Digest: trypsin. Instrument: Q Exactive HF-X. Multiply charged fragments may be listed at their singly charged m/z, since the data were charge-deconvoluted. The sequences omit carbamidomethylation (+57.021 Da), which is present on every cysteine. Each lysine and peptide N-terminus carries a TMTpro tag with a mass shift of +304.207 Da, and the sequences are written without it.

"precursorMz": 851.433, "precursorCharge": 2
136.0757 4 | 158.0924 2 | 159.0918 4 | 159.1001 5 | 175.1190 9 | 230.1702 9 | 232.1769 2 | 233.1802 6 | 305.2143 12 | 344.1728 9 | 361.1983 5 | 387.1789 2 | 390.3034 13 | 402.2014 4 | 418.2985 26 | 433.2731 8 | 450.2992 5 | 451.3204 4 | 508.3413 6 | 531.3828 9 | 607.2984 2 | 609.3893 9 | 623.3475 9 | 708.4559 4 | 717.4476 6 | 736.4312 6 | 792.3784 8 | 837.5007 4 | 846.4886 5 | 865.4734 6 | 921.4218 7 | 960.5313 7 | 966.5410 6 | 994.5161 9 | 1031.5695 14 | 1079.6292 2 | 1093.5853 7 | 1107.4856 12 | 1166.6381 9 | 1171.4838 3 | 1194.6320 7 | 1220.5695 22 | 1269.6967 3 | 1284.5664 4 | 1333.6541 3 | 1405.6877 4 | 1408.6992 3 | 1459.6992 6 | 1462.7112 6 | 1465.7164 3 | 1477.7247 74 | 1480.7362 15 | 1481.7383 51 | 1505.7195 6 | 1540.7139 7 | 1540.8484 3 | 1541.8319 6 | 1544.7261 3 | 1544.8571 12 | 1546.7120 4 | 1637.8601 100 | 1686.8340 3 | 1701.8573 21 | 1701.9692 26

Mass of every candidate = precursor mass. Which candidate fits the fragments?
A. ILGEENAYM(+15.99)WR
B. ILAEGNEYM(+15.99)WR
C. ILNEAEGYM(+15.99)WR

A - ILGEENAYM(+15.99)WR.

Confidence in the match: confident, 99%
Identified fragments: {"b1": 418.2985, "y10-CH4SO": 1220.5695, "prec": 1701.8573, "b7": 1031.5695, "a1": 390.3034, "whole tag": 305.2143, "y9-CH4SO": 1107.4856, "y1": 175.1190, "a8": 1166.6381, "y2-NH3": 344.1728, "b2": 531.3828, "y6-CH4SO": 792.3784, "b8": 1194.6320, "b6": 960.5313, "y7-CH4SO": 921.4218, "b4": 717.4476, "y2": 361.1983, "b5": 846.4886, "y10": 1284.5664, "Y immonium": 136.0757, "W immonium": 159.0918, "y9": 1171.4838, "y1-NH3": 158.0924, "y4-CH4SO": 607.2984}